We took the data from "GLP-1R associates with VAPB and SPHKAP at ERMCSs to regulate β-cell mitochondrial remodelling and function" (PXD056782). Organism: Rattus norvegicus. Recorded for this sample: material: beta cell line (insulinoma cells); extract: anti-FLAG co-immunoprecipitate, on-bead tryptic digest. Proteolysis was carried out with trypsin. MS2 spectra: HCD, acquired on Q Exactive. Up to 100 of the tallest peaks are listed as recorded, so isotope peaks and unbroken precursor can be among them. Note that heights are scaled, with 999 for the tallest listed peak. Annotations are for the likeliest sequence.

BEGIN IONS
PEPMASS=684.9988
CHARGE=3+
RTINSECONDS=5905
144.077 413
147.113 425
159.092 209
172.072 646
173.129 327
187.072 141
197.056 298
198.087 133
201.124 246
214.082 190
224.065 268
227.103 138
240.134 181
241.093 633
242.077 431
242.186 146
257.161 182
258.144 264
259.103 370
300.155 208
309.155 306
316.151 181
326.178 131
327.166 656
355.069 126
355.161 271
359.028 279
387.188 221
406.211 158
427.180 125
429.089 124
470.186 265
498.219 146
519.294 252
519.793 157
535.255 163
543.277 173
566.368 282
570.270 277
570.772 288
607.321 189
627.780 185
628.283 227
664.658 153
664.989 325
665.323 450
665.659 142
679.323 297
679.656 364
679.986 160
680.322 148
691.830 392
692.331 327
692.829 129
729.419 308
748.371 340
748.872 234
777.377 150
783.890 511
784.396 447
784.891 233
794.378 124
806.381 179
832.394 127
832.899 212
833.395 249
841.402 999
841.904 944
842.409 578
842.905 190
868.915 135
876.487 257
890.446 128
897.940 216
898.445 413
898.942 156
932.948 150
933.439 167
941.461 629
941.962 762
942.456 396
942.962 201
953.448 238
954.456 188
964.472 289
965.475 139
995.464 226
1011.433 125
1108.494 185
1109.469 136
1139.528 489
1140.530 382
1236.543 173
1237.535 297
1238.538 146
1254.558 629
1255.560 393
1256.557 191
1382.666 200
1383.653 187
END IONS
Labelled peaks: 841.402 y13++; 841.904 y13++ isotope; 941.962 y15++ isotope; 172.072 b1+; 241.093 b2-H2O+; 941.461 y15++; 1254.558 y9+; 842.409 y13++ 2nd isotope; 783.890 y12++; 1139.528 y8+; 784.396 y12++ isotope; 242.077 b2-NH3+; 147.113 y1+; 144.077 a1+; 898.445 y14++ isotope; 942.456 y15++ 2nd isotope; 1255.560 y9+ isotope; 691.830 y10++; 1140.530 y8+ isotope; 259.103 b2+; 679.656 precursor-NH3+++ isotope; 748.371 y11++; 173.129 SI-CO internal; 692.331 y10++ isotope; 1237.535 y9-NH3+; 679.323 precursor-NH3+++; 570.772 y8++ isotope; 570.270 y8++; 355.161 b3-NH3+; 470.186 b4-NH3+; 258.144 y2-NH3+; 833.395 y13-H2O++ 2nd isotope; 201.124 SI internal; 953.448 y7+; 748.872 y11++ isotope; 784.891 y12++ 2nd isotope; 628.283 y9++ isotope; 387.188 SIDA internal; 897.940 y14++; 832.899 y13-H2O++ isotope; 159.092 imm. W; 300.155 IDA internal; 942.962 y15++ 3rd isotope; 1256.557 y9+ 2nd isotope; 842.905 y13++ 3rd isotope; 954.456 y7+ isotope; 627.780 y9++; 257.161 y2-H2O+; 316.151 SID internal; 806.381 y6+; 1236.543 y9-H2O+; 535.255 y4+; 679.986 precursor-NH3+++ 2nd isotope; 406.211 y3+; 898.942 y14++ 2nd isotope; 932.948 y15-NH3++; 680.322 precursor-NH3+++ 3rd isotope; 1238.538 y9-NH3+ isotope; 242.186 LK internal; 187.072 DA internal; 692.829 y10++ 2nd isotope; 832.394 y13-H2O++
Possible identities: {"[+43.0058]-QSIDALKDWFRDEMQK": 0.85, "other": 0.15}
PTMs: carbamylation on the N-terminus
Elemental formula: C89H137N25O29S
Error: +0.5 ppm
Matched intensity: 71%